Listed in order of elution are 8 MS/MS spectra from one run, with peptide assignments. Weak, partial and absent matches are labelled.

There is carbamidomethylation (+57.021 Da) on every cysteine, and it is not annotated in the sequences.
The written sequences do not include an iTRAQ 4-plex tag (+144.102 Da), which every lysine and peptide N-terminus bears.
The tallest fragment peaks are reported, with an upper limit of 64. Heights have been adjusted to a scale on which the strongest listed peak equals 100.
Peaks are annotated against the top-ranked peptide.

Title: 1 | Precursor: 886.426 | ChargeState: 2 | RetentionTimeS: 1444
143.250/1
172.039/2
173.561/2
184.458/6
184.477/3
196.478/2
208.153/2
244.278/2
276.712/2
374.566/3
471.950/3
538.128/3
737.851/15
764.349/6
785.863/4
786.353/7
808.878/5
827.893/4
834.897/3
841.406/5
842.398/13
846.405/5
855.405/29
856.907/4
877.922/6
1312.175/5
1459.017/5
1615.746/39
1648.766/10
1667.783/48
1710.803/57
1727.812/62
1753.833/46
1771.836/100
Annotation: nothing assigned
Peptide: unknown

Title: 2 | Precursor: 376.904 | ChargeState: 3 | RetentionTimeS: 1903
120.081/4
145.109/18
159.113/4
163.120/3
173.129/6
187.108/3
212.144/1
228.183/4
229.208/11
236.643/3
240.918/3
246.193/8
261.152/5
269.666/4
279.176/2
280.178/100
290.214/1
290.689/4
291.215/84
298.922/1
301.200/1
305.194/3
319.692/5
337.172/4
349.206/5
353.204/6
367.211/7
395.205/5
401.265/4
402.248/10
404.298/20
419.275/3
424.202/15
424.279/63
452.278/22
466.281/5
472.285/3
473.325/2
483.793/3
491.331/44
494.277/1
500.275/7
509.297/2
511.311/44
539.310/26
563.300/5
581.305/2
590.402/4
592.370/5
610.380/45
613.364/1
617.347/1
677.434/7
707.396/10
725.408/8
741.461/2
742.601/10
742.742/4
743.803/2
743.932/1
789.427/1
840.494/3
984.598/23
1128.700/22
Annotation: nothing assigned
Peptide: unassigned

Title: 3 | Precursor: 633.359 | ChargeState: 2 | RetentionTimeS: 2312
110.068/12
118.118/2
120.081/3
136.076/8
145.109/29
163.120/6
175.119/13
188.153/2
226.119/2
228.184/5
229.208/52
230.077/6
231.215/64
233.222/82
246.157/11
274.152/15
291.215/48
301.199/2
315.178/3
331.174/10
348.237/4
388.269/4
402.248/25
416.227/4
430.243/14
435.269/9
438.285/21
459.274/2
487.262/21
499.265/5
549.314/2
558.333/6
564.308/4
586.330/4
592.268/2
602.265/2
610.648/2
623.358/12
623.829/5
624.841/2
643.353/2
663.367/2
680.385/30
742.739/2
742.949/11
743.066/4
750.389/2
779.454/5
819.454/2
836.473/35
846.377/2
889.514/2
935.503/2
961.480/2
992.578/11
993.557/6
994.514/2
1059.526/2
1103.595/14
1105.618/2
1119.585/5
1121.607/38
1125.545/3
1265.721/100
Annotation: nothing assigned
Peptide: unassigned

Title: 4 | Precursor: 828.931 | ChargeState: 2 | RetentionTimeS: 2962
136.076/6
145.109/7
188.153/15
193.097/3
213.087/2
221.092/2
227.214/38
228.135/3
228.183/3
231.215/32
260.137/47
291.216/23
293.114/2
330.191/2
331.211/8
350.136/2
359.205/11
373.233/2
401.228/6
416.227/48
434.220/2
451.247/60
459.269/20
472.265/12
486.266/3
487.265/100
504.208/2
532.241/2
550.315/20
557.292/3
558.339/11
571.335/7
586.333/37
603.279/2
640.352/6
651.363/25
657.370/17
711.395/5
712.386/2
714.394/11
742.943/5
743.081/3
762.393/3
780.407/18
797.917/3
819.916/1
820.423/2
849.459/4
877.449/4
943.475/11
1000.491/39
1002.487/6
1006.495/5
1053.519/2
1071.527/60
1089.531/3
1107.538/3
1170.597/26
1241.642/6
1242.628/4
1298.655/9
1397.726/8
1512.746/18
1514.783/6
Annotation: 291.216 y1; 451.247 y2; 550.315 y3; 651.363 y4; 780.407 y5; 943.475 y6; 1000.491 y7; 1071.527 y8; 1170.597 y9; 1241.642 y10; 1298.655 y11; 1397.726 y12; 260.137 b1; 359.205 b2; 416.227 b3; 487.265 b4; 586.333 b5; 657.370 b6; 714.394 b7; 877.449 b8; 1006.495 b9; 1107.538 b10; 434.220 y2-NH3; 762.393 y5-H2O; 1053.519 y8-H2O; 1089.531 b10-H2O; 331.211 a2; 459.269 a4; 558.339 a5; 849.459 a8; 820.423 precursor-NH3++; 193.097 int(GY-CO); 221.092 int(GY); 228.135 int(VGA); 293.114 int(YE); 350.136 int(GYE); 136.076 immonium Y; 145.109 intact tag
Peptide: DVGAVAGYETVCK
Assignment confidence: 0.99
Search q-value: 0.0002 | Order taken from the database: none

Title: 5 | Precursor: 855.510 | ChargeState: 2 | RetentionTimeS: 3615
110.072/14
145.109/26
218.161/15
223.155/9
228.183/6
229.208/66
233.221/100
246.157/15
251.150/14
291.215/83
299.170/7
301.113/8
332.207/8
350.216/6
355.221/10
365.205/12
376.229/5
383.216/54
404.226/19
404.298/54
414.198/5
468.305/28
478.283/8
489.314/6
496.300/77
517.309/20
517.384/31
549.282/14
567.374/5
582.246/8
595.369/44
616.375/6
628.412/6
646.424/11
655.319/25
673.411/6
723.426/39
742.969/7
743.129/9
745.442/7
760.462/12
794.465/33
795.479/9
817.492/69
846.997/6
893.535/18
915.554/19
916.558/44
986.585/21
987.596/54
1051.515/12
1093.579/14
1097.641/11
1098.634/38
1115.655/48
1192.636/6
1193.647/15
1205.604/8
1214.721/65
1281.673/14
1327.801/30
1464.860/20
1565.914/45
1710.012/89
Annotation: 291.215 y1; 404.298 y2; 517.384 y3; 646.424 y4; 760.462 y5; 817.492 y6; 916.558 y7; 987.596 y8; 1115.655 y9; 1214.721 y10; 1327.801 y11; 1464.860 y12; 246.157 b1; 383.216 b2; 496.300 b3; 595.369 b4; 723.426 b5; 794.465 b6; 893.535 b7; 1193.647 b10; 628.412 y4-H2O; 1097.641 y9-H2O; 1098.634 y9-NH3; 365.205 b2-H2O; 218.161 a1; 355.221 a2; 468.305 a3; 567.374 a4; 846.997 precursor-NH3++; 1710.012 precursor; 223.155 int(HL-CO); 251.150 int(HL); 299.170 int(VQA); 301.113 int(GNE); 350.216 int(HLV); 414.198 int(GNEL); 110.072 immonium H; 145.109 intact tag
Peptide: THLVQAVGNELLK
Assignment confidence: 0.99
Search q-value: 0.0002 | Order taken from the database: none

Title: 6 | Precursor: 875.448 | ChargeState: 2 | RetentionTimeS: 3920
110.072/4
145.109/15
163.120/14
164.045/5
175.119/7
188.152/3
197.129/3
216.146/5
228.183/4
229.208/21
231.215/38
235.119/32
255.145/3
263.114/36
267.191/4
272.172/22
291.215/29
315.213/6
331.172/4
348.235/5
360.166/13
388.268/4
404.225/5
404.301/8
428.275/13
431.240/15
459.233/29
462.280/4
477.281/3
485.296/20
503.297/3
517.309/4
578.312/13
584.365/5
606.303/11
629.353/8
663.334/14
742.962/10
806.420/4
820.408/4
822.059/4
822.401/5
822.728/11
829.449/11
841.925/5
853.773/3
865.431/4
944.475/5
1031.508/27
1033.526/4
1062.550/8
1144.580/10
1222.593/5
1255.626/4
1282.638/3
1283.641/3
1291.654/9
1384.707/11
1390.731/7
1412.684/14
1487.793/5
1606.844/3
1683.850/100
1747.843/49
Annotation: nothing assigned
Peptide: unassigned

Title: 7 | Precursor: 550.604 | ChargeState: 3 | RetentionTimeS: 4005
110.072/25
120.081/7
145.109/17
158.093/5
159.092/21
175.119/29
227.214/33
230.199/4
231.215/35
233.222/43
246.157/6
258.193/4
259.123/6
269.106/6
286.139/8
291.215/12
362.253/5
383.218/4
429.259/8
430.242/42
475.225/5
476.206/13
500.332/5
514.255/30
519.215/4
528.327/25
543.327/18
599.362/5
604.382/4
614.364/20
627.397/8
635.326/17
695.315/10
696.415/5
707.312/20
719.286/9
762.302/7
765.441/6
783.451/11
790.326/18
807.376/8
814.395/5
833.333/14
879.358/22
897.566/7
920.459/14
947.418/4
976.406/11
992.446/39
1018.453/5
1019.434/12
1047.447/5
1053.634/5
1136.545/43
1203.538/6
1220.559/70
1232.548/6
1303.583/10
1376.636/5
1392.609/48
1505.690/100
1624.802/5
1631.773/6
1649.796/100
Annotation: nothing assigned
Peptide: unassigned

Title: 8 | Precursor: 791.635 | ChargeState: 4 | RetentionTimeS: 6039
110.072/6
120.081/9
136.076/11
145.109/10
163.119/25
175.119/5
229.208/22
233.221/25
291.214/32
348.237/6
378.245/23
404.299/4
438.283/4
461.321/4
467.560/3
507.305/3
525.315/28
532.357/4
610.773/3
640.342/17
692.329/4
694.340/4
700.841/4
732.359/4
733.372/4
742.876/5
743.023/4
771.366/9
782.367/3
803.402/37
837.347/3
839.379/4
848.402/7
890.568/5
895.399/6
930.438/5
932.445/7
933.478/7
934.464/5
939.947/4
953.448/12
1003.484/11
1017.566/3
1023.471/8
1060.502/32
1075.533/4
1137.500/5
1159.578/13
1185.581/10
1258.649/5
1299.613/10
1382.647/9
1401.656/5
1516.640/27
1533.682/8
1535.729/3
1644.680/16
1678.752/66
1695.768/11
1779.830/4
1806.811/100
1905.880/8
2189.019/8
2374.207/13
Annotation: nothing assigned
Peptide: no confident match
Several fragments fit a peptide of similar m/z: AQASTEAVAQAAPVACAGVLMAGELDALGK [z=4] - 291.214 y1; 348.237 y2; 461.321 y3; 532.357 y4; 732.359 b6; 803.402 b7; 1017.566 y9

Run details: Sample source (organism): Neisseria gonorrhoeae. The study compares the whole-cell proteomes of three extended-spectrum cephalosporin-resistant Neisseria gonorrhoeae clinical isolates with the susceptible reference strain ATCC 49226 to explore resistance mechanisms. All four strains were labelled with iTRAQ 4plex, mixed, and fractionated by high-pH reversed-phase chromatography before low-pH nano-LC-MS/MS. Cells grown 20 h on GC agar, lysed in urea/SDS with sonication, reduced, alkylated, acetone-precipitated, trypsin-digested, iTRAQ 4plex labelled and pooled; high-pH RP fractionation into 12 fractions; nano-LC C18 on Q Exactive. Conditions of this sample: material: cells; medium: GC agar; time: 20 h growth; extract: whole-cell lysate, tryptic peptides; itraq channels: reference strain ATCC 49226 (114) and three cephalosporin-resistant clinical isolates (115, 116, 117). The protease here was trypsin. Mass spectrometer: Q Exactive.